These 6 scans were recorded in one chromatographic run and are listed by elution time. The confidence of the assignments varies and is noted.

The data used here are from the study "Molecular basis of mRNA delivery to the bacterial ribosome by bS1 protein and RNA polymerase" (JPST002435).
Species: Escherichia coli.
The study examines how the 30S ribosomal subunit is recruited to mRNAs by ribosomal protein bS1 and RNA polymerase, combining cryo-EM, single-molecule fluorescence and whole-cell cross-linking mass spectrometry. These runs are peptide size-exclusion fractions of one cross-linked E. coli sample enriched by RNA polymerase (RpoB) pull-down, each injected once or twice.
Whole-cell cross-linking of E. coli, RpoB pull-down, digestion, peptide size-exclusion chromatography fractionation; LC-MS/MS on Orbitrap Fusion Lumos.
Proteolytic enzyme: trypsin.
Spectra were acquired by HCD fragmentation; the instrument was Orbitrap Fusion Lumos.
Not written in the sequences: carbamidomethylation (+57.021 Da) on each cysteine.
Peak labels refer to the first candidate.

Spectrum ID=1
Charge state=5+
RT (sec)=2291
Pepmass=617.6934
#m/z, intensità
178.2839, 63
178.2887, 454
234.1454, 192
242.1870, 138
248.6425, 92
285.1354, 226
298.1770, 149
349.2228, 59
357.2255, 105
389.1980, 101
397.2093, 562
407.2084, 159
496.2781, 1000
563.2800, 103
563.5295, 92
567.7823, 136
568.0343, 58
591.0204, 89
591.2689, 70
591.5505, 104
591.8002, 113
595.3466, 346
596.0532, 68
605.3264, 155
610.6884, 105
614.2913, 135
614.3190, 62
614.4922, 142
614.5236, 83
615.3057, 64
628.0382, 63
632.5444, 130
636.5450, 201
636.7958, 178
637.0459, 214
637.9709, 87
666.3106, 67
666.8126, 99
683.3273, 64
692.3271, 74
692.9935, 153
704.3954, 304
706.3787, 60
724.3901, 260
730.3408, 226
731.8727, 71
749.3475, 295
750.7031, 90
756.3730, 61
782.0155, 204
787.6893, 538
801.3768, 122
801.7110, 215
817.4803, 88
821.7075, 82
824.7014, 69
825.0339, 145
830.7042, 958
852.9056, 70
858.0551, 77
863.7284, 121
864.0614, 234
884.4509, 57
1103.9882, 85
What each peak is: {"y2": 234.1454, "y3": 397.2093, "y4": 496.2781, "y4(2+)": 248.6425, "y5": 595.3466, "y5(2+)": 298.1770, "y6": 724.3901, "y21(3+)": 801.3768, "b2": 285.1354, "b6": 683.3273, "b12(2+)": 666.3106, "b16(3+)": 614.2913, "b17(3+)": 637.9709, "b18(3+)": 692.3271, "b19(3+)": 730.3408, "b20(3+)": 749.3475, "b21(3+)": 787.6893, "b22(3+)": 830.7042, "b23(3+)": 863.7284, "y6-H2O": 706.3787, "b12(2+) 13C": 666.8126, "y21(3+) 13C": 801.7110, "b23(3+) 13C": 864.0614}
Proposed sequence: FHNGNLPLHEN[Deamidated]GMQIHAYNGDEVVYSK (likely, 70%); else FHNGNLPLHENGMQIHAYN[Deamidated]GDEVVYSK (long shot, 15%)
The doubt is over which residue is modified.

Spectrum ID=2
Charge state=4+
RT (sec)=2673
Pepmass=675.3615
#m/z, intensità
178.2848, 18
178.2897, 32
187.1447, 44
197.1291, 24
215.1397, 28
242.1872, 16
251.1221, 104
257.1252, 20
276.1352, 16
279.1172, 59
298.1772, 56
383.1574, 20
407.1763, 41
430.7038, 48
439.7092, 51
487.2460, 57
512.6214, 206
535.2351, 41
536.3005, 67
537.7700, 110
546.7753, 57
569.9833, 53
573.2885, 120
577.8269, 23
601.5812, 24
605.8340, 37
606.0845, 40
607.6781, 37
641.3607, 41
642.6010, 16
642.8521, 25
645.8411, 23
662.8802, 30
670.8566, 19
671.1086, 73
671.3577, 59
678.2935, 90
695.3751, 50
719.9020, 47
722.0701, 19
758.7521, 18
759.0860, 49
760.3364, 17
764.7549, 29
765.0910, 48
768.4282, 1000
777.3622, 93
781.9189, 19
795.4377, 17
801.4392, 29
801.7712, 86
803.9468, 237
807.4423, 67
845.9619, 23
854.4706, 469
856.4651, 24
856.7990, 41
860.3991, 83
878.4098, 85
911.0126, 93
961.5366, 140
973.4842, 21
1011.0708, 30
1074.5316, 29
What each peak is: {"y3(2+)": 197.1291, "y10(2+)": 577.8269, "y12(2+)": 662.8802, "y13(2+)": 719.9020, "y14(2+)": 768.4282, "y14(3+)": 512.6214, "y15(2+)": 803.9468, "y15(3+)": 536.3005, "y16(2+)": 854.4706, "y16(3+)": 569.9833, "y17(2+)": 911.0126, "y17(3+)": 607.6781, "y18(2+)": 961.5366, "y18(3+)": 641.3607, "y19(2+)": 1011.0708, "y20(3+)": 722.0701, "y21(3+)": 764.7549, "y22(3+)": 807.4423, "y22(4+)": 605.8340, "y23(3+)": 856.4651, "y23(4+)": 642.6010, "b2": 279.1172, "b3": 407.1763, "b4": 535.2351, "b5": 678.2935, "b6": 777.3622, "b7": 878.4098, "y15-NH3(2+)": 795.4377, "y16-NH3(2+)": 845.9619, "b6-NH3": 760.3364, "b7-H2O": 860.3991, "b8-H2O": 973.4842, "b9-H2O": 1074.5316, "a2": 251.1221, "prec-H2O(4+)": 670.8566, "prec-NH3(4+)": 671.1086, "internal TI-CO": 187.1447, "internal TI": 215.1397, "internal QQ": 257.1252, "internal FQ": 276.1352, "y22(4+) 13C": 606.0845, "y23(4+) 13C": 642.8521, "prec-NH3(4+) 13C": 671.3577, "y21(3+) 13C": 765.0910, "y23(3+) 13C": 856.7990}
Proposed sequence: MFQQE[Methyl]VTITAPNGLHTRPAAQFVK (very likely, 90%)
Precursor mass error: +4.0 ppm; Share of listed intensity explained: 81%; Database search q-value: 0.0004; Residues the ladder does not order: G13-L14, H15-Q21, F22-K24

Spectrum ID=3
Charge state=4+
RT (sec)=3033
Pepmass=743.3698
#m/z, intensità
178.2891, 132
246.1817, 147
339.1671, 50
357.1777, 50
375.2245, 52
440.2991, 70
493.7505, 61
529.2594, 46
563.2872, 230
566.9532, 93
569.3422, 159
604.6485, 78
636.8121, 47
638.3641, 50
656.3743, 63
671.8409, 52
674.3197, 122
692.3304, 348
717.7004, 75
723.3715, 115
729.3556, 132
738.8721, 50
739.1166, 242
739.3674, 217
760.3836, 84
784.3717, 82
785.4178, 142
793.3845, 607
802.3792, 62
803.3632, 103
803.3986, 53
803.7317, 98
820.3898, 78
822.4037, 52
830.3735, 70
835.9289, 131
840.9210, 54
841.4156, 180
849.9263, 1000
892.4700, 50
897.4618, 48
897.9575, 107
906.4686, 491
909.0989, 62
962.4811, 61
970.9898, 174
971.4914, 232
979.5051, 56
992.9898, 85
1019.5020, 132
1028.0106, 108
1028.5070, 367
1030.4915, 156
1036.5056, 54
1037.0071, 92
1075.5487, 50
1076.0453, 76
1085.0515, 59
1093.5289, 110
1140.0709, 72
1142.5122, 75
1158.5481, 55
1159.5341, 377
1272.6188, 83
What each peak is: {"y2": 246.1817, "y3": 375.2245, "y5": 563.2872, "y6": 692.3304, "y7": 820.3898, "y9": 1030.4915, "y10": 1159.5341, "y11": 1272.6188, "y11(2+)": 636.8121, "y17(2+)": 992.9898, "y18(2+)": 1036.5056, "y19(2+)": 1093.5289, "b4": 440.2991, "b5": 569.3422, "b6": 656.3743, "b7": 785.4178, "b9(2+)": 493.7505, "b12(2+)": 671.8409, "b13(2+)": 729.3556, "b14(2+)": 793.3845, "b15(2+)": 849.9263, "b15(3+)": 566.9532, "b16(2+)": 906.4686, "b16(3+)": 604.6485, "b17(2+)": 970.9898, "b18(2+)": 1019.5020, "b19(2+)": 1076.0453, "b19(3+)": 717.7004, "b20(2+)": 1140.0709, "b20(3+)": 760.3836, "b21(3+)": 803.3986, "b22(3+)": 822.4037, "b24(3+)": 909.0989, "y6-H2O": 674.3197, "y7-H2O": 802.3792, "y7-NH3": 803.3632, "y10-NH3": 1142.5122, "b6-H2O": 638.3641, "b14-H2O(2+)": 784.3717, "b15-H2O(2+)": 840.9210, "b15-NH3(2+)": 841.4156, "b16-H2O(2+)": 897.4618, "b16-NH3(2+)": 897.9575, "b17-NH3(2+)": 962.4811, "prec-H2O(4+)": 738.8721, "prec-NH3(4+)": 739.1166, "internal N[Ammonia-loss]LQ": 339.1671, "internal DQL": 357.1777, "prec-NH3(4+) 13C": 739.3674, "b21(3+) 13C": 803.7317, "b17(2+) 13C": 971.4914, "y18(2+) 13C": 1037.0071}
Proposed sequence: RAVIESENSAERDQLLEN[Ammonia-loss]LQEGMEVK (likely, 75%)

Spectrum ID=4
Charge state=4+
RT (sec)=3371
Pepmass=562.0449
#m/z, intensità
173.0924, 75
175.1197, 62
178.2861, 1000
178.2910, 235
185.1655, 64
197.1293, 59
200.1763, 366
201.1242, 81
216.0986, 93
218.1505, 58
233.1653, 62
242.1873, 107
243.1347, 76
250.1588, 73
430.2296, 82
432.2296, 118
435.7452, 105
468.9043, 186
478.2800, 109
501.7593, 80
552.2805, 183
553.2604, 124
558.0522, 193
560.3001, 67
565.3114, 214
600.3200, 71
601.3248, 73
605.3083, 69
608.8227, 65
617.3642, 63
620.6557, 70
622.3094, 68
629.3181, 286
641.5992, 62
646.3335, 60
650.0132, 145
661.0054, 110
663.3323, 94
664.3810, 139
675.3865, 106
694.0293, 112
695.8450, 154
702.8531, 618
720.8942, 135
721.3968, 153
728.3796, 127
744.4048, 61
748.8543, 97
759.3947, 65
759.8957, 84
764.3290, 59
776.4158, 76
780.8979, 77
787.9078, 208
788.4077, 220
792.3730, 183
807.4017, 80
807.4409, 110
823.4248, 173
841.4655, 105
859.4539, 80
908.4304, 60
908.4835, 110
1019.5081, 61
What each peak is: no ion series assigned
Proposed sequence: not identified

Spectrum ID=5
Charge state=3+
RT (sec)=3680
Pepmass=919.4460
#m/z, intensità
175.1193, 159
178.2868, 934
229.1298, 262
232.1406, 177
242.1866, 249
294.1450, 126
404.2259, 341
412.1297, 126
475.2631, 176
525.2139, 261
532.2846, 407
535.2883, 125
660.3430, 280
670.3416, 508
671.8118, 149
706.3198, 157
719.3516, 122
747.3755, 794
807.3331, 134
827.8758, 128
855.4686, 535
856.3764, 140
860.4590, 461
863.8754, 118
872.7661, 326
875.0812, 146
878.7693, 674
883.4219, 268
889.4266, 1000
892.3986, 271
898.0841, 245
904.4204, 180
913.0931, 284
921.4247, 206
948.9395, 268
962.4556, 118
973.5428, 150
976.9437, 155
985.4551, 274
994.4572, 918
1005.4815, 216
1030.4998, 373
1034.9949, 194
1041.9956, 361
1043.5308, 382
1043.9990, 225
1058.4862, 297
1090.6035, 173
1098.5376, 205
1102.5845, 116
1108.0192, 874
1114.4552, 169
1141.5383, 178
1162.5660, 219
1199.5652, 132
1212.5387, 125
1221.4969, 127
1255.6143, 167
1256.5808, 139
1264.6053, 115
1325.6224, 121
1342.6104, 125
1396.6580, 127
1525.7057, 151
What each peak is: no ion series assigned
Proposed sequence: unidentified

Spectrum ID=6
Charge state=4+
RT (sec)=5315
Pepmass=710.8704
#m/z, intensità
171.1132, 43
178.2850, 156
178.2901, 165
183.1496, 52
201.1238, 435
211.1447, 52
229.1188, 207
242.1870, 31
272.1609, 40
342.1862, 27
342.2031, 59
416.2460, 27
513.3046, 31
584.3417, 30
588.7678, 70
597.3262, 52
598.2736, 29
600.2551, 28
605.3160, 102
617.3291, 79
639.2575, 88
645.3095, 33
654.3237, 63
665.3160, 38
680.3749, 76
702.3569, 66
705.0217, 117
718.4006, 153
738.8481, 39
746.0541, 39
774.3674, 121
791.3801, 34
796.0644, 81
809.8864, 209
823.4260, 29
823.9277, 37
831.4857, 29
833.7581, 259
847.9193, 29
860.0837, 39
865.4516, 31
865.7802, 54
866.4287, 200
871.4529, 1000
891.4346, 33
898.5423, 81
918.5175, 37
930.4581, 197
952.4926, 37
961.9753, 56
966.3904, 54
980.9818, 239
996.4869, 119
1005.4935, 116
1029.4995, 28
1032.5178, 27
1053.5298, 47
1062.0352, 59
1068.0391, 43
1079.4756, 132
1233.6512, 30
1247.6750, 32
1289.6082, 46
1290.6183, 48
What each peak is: {"y5": 605.3160, "y6": 718.4006, "y7": 831.4857, "y7(2+)": 416.2460, "y8": 918.5175, "y11": 1247.6750, "y14(2+)": 823.4260, "y17(2+)": 1032.5178, "y18(2+)": 1068.0391, "y20(3+)": 796.0644, "y21(3+)": 833.7581, "y22(3+)": 871.4529, "b2": 229.1188, "b3": 342.2031, "b16(2+)": 961.9753, "b17(2+)": 1005.4935, "b18(2+)": 1062.0352, "b19(3+)": 746.0541, "y2-H2O": 242.1870, "b17-H2O(2+)": 996.4869, "b18-NH3(2+)": 1053.5298, "a2": 201.1238, "y14(2+) 13C": 823.9277}
Proposed sequence: DILLNHAW[Dioxidation]SLFNHSELSLLEESLK (toss-up, 40%)